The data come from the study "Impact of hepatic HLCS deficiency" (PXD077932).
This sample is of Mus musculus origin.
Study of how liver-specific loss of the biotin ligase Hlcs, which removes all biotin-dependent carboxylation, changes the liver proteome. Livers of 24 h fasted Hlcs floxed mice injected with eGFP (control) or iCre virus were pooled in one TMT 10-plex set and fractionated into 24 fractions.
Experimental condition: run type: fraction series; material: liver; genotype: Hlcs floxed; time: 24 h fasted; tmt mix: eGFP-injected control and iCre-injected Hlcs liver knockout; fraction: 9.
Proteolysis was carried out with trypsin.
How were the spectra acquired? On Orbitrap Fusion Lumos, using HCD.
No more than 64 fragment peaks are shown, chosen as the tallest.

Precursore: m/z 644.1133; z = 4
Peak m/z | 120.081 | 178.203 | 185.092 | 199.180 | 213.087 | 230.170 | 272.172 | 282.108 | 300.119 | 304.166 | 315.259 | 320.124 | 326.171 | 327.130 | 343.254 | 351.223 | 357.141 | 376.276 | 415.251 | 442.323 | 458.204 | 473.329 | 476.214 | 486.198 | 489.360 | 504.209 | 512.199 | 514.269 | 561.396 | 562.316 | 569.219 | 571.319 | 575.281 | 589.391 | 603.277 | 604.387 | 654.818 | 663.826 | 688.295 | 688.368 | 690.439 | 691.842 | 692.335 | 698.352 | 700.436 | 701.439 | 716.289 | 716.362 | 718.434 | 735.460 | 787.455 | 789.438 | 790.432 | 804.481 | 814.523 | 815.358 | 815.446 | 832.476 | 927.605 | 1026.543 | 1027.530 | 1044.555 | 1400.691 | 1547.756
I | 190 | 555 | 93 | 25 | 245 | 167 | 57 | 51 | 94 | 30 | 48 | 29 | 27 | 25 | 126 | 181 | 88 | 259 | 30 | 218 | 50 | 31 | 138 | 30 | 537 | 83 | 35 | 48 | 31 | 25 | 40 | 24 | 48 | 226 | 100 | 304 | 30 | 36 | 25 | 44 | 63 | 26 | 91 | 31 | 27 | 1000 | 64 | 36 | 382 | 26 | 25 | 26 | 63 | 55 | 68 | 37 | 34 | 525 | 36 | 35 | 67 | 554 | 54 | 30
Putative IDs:
- [TMT6plex]-IVFENPDPSDGFVLIPDLK[TMT6plex] - 99%
Modified residues: a TMT 6/10/11-plex tag on the N-terminus and a TMT 6/10/11-plex tag on K19; Elemental formula: C115[13C]8H191N23[15N]2O34; Mass error: +1.8 ppm; Matched intensity: 79%; Bond coverage: 14 of 18; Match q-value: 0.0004; From protein: m7GpppX diphosphatase (Dcps, Q9DAR7); Location: 188-206; Species: Mus musculus; Measured neutral mass: 2572.424 Da; Order not shown by the fragments: P6-D7, P8-G11
Matched peaks:
120.081: immonium F
185.092: internal PS
213.087: internal PD
230.170: cleaved tag
282.108: internal DPS-H2O
300.119: internal DPS
304.166: internal GFV
315.259: a1
320.124: internal DGF
326.171: internal IPD
327.130: internal NPD
343.254: b1
351.223: y4 2+
357.141: internal PSDG
376.276: y1
442.323: b2
489.360: y2
504.209: internal PSDGF
512.199: internal PDPSD
561.396: a3
569.219: internal PDPSDG
589.391: b3
603.277: internal PSDGFV
604.387: y3
690.439: a4
701.439: y4
718.434: b4
804.481: a5
814.523: y5
815.446: b5-NH3
832.476: b5
927.605: y6
1026.543: b7-H2O
1027.530: b7-NH3
1044.555: b7
1400.691: b11
1547.756: b12